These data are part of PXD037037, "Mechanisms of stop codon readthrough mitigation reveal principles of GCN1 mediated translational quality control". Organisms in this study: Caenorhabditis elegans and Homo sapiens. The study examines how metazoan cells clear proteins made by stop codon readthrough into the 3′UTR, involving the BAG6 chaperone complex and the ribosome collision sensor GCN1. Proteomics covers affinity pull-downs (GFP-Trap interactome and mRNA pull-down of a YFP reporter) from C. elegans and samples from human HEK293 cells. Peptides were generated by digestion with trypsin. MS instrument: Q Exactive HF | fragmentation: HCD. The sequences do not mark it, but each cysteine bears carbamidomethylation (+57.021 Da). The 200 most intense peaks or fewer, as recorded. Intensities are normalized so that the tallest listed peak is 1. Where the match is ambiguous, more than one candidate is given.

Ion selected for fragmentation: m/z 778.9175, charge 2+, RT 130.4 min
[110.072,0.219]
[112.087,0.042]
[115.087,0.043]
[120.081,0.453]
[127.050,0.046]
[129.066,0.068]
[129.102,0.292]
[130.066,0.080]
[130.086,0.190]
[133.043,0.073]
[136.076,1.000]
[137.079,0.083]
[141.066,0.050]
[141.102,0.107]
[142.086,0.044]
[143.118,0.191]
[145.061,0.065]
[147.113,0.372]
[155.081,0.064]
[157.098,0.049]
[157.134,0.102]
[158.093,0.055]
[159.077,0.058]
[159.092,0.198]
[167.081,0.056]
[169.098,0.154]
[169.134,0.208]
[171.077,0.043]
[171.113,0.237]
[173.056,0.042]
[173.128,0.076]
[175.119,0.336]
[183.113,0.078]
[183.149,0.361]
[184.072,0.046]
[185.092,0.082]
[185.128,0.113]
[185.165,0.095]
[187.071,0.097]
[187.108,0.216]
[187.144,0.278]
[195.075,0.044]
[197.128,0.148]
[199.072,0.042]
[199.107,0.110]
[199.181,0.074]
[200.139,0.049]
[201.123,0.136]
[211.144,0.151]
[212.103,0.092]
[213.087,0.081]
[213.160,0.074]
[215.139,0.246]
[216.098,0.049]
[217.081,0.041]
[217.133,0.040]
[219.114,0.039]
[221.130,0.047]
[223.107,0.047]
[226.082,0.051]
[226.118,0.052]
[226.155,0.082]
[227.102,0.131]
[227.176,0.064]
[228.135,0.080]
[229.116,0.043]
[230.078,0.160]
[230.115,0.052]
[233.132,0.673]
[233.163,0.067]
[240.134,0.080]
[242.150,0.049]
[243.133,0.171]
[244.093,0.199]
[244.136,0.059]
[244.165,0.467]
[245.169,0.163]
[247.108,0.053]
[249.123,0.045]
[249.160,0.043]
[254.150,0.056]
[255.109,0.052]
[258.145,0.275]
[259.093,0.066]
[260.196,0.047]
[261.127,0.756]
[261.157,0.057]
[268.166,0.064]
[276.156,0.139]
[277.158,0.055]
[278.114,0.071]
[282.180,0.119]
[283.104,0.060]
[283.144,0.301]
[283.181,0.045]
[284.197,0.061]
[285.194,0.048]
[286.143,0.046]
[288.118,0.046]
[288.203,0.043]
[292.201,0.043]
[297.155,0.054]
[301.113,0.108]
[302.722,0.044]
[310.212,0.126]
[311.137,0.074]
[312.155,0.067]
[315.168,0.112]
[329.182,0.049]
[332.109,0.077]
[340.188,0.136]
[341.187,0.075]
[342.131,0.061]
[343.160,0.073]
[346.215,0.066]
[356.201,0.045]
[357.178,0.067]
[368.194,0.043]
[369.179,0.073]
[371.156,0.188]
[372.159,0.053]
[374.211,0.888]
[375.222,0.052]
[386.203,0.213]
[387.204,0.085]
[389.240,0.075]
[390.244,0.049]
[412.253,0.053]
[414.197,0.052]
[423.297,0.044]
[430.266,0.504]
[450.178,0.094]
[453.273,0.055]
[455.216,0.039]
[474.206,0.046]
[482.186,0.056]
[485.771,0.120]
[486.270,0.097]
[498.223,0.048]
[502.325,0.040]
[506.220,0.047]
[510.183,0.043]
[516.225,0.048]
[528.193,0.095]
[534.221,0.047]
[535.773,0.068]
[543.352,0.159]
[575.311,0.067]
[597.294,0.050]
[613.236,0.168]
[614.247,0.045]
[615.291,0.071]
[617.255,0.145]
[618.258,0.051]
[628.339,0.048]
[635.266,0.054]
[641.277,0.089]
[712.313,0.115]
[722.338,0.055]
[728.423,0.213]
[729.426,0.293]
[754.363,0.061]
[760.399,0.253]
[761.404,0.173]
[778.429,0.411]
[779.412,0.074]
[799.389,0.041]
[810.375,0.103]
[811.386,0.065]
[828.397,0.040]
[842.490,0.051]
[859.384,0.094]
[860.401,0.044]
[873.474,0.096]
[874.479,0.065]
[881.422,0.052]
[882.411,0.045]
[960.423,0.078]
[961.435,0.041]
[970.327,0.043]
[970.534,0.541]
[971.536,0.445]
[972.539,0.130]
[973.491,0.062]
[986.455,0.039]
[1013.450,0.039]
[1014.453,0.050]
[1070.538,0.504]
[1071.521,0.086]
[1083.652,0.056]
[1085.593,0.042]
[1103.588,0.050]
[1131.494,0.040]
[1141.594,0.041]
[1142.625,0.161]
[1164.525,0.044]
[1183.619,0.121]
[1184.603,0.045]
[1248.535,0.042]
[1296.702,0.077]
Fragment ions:
y1-H2O	129.102
y1-NH3	130.086
y1	147.113
b2-CH4SO	197.128
a2	233.132
b2	261.127
b3-CH4SO	310.212
int(LPE)	340.188
int(PED)	342.131
a3	346.215
b3-H2O	356.201
b3	374.211
y4-H2O	412.253
b4-CH4SO	423.297
y4	430.266
int(LLPE)	453.273
int(LPED)	455.216
int(PEDAD)	528.193
y10++	535.773
y5	543.352
int(PEDADL)	641.277
y9	973.491
y10	1070.538
y11	1183.619
y12	1296.702
Proposed sequence: M(+15.99)ILLPEDADLPSVK, probability 99%
Monoisotopic mass: 1555.8167 Da
Mass error: +2.4 ppm
Cleavages seen: 7 of 13
Protein match: Heat shock protein Hsp-16.41 (hsp-16.41, P06581)
Protein positions: 99-112
Protein's organism: Caenorhabditis elegans
Observed mass: 1555.820 Da
Order not shown by the fragments: M1-I2, E6-D9, P11-V13
Likely co-fragmented peptide: LASEDVPTGDYTIPLGQAETVR, 3+, precursor 778.06. Ions: y1 175.119, b2 185.128, y5 575.311, y7 760.399, y8 873.474, y9 970.534